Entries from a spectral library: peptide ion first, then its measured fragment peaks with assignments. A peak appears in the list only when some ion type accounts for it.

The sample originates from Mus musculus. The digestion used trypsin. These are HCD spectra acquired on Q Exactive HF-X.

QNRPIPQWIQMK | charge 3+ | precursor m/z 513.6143
129.102 <999> y1-H2O,
130.086 <437> y1-NH3,
147.113 <548> y1,
159.091 <532> immonium W,
198.124 <119> internal PQ-CO,
226.082 <83> b2-NH3,
226.119 <392> internal PQ,
242.150 <154> internal IQ,
248.635 <106> b4++,
272.175 <94> internal WI-CO,
278.153 <356> y2,
296.172 <85> b5-H2O++,
300.169 <91> internal WI,
305.179 <180> b5++,
353.705 <105> b6++,
382.184 <703> b3-NH3,
388.201 <247> y3-H2O,
389.185 <282> y3-NH3,
399.209 <286> b3,
406.211 <295> y3,
408.727 <125> b7-H2O++,
412.199 <196> internal PQW,
457.233 <262> y7-NH3++,
465.746 <351> y7++,
479.238 <121> b4-NH3,
496.266 <200> b4,
501.767 <125> b8-H2O++,
502.263 <119> y4-NH3,
507.608 <290> parent-H2O+++,
519.297 <421> y4,
581.351 <624> a5,
591.336 <82> b5-H2O,
592.320 <968> b5-NH3,
609.348 <965> b5,
622.336 <101> b10-H2O++,
705.377 <957> y5,
816.411 <335> y6-NH3,
817.427 <256> b7-NH3,
833.444 <222> y6,
834.460 <290> b7,
930.485 <379> y7
Conf.: 0.99

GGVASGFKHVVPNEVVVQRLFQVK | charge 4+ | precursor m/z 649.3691
186.123 <85> a3,
212.103 <108> internal PN,
214.118 <304> b3,
246.181 <107> y2,
257.161 <49> a4,
285.156 <69> b4,
341.145 <204> internal PNE,
374.239 <53> y3,
412.218 <67> b9-H2O++,
421.219 <180> b9++,
440.215 <133> internal VPNE,
470.752 <180> b10++,
511.288 <46> b11-H2O++,
519.305 <281> y13+++,
520.291 <105> b11++,
539.279 <110> internal PNEVV,
558.846 <83> y9++,
608.388 <94> y10++,
631.034 <73> y16+++,
672.902 <105> y11++,
690.361 <49> b14++,
729.925 <171> y12++,
741.759 <72> y19+++,
769.929 <58> y13-NH3++,
770.777 <308> y20+++,
778.452 <999> y13++,
794.455 <409> y21+++,
823.421 <261> b9-H2O,
827.983 <210> y14++,
841.435 <84> b9,
877.522 <96> y15++,
918.551 <96> y7,
940.499 <127> b10,
946.054 <150> y16++,
1017.622 <172> y8,
1039.568 <168> b11,
1116.690 <210> y9,
1118.627 <69> b12-H2O,
1215.755 <52> y10,
1555.880 <55> y13
Conf.: 0.99

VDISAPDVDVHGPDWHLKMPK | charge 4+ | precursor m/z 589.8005
187.108 <281> a2,
215.102 <478> b2,
226.155 <234> y2-H2O,
244.165 <580> y2,
298.140 <202> internal DIS-H2O,
312.154 <104> internal PDV,
316.151 <80> internal DIS,
375.206 <196> y3,
397.208 <74> b4-H2O,
427.182 <343> internal PDVD,
470.266 <162> y7++,
503.301 <94> y4,
526.247 <110> internal PDVDV,
604.816 <214> y10++,
624.315 <999> y16+++,
663.307 <174> internal PDVDVH,
673.346 <293> y11++,
722.878 <187> y12++,
780.392 <181> y13++,
829.926 <289> y14++,
887.441 <345> y15++,
926.962 <123> y16-H2O++,
935.966 <699> y16++,
939.515 <131> y7,
971.486 <159> y17++,
1014.995 <252> y18++,
1151.602 <112> y9,
1208.624 <265> y10,
1345.683 <148> y11
Conf.: 0.99